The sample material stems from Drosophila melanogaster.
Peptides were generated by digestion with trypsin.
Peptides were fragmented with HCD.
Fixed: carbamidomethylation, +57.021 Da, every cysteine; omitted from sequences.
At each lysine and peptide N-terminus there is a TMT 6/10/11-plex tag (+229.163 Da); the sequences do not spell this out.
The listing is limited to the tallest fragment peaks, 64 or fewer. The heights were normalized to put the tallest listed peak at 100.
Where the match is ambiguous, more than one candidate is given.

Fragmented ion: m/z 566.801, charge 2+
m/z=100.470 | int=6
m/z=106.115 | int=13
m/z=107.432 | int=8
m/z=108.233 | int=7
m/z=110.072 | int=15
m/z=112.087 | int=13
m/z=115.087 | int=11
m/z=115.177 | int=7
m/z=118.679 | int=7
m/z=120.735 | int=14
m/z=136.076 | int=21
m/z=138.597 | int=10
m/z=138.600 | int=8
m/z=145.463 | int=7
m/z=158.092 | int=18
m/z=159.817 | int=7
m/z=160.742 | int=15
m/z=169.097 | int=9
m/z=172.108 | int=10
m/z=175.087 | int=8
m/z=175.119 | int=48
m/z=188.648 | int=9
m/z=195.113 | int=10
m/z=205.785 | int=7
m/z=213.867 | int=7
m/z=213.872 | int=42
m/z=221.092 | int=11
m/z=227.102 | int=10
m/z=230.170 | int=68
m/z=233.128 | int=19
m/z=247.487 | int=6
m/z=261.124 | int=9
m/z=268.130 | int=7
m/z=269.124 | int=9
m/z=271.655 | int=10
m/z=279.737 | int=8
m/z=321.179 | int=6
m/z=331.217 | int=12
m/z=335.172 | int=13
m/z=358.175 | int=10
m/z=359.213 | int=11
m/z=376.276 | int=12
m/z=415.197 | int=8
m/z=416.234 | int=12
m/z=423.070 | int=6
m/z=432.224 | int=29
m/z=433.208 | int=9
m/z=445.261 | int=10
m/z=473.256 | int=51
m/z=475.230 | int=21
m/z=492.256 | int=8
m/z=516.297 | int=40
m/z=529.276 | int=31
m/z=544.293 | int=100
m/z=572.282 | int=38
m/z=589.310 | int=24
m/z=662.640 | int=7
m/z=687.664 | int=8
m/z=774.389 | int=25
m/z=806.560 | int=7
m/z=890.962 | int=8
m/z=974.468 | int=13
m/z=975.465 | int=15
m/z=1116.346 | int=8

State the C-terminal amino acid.
The residue is arginine (R).

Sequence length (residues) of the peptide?
Its length is 9 residues.

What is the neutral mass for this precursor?
Neutral mass = 2 × (m/z − 1.00728) = 1131.587 Da.

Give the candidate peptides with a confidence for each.
EGGAPPYGR (0.99)

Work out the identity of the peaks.
112.087 -> imm(R-NH3); 136.076 -> imm(Y); 158.092 -> y(1)-NH3; 175.119 -> y(1); 230.170 -> whole tag; 331.217 -> a(1); 358.175 -> int PPY; 359.213 -> b(1); 415.197 -> int PPYG; 416.234 -> b(2); 445.261 -> a(3); 473.256 -> b(3); 475.230 -> y(4)-NH3; 492.256 -> y(4); 516.297 -> a(4); 544.293 -> b(4); 572.282 -> y(5)-NH3; 589.310 -> y(5); 774.389 -> y(8)

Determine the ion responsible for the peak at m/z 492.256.
The peak at m/z 492.256 is the ion y(4), which here means the last 4 residues (PYGR), charge 1+.

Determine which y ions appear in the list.
y1, y4, y5 and y8.

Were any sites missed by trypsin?
There are none.